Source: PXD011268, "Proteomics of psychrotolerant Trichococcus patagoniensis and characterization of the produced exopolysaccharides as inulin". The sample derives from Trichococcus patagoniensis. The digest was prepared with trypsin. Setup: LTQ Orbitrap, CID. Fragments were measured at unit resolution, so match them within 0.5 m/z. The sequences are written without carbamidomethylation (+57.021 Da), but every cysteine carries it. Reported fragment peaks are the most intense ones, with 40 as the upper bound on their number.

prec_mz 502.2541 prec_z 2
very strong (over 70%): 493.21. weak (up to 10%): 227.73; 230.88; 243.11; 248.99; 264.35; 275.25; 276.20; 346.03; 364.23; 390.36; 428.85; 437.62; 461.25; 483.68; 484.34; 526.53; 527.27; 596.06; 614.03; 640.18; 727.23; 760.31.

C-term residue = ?
The residue is arginine (R).

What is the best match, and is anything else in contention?
EFSLHNTR (high, 99%)

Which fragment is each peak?
y4++ at 264.35, y3+ at 390.36, y7++ at 437.62, prec-H2O++ at 493.21, y4+ at 527.27, y5+ at 640.18, y6+ at 727.23

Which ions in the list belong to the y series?
y3, y4, y5, y6 and y7.

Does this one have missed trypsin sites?
Missed sites: 0.

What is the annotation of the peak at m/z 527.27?
The ion y4+ gives the peak at m/z 527.27; it corresponds to the last 4 residues (HNTR), charge 1+.

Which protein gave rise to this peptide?
Elongation factor G (fusA, A0A2T5IP98), residues 5 to 12.